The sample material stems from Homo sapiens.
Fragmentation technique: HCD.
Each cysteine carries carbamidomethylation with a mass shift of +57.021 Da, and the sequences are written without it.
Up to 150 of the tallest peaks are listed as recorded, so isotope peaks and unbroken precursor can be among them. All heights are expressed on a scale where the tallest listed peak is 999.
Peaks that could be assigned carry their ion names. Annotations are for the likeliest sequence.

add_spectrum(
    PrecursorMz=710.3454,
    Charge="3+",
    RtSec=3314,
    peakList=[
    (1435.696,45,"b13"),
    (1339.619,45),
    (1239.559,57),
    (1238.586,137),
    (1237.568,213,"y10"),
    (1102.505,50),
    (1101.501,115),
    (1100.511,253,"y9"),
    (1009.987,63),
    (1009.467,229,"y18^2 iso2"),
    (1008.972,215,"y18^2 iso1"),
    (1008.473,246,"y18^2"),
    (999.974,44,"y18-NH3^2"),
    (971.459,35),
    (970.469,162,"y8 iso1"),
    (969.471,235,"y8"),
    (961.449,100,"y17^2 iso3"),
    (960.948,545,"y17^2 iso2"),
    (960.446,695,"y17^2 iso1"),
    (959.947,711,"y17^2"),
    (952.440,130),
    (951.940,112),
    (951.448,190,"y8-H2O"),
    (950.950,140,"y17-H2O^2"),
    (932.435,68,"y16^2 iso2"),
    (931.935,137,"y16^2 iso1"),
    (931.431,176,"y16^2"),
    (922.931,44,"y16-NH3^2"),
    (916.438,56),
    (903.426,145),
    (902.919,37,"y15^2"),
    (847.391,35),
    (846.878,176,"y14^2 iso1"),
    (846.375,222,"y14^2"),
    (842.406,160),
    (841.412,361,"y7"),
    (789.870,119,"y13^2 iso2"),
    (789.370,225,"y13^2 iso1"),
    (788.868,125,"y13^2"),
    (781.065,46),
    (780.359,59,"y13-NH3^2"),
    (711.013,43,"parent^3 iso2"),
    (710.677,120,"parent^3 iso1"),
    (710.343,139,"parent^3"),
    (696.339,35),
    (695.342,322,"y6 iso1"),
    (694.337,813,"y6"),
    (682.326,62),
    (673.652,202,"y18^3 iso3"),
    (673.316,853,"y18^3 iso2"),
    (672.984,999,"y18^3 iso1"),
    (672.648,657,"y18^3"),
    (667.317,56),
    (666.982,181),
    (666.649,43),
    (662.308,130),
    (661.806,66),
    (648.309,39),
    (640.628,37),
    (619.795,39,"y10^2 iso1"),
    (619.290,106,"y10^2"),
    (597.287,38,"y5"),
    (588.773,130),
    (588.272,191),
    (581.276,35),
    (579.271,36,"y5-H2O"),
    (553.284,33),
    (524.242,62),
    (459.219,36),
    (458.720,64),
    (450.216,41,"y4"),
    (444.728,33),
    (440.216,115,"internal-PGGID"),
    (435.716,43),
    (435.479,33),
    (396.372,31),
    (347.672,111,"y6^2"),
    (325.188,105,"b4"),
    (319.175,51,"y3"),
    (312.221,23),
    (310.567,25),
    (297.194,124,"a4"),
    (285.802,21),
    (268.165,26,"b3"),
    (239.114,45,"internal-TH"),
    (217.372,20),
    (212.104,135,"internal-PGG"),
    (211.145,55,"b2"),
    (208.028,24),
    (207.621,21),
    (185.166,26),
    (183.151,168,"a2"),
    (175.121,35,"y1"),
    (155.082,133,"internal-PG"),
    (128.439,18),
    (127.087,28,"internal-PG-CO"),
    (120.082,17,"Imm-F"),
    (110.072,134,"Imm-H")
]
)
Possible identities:
1. LPGGIDTHTHMQFPFMGSR (prob. 99%)
Mods: none; Elemental formula: C94H141N27O26S2; Monoisotopic mass: 2127.9982 Da; Matched intensity: 81%; From protein: Dihydropyrimidinase (DPYS, Q14117); Protein positions: 60-78; Protein's organism: Homo sapiens; Measured neutral mass: 2128.014 Da; Order not fixed by the main ion series: T7-T9, G17-S18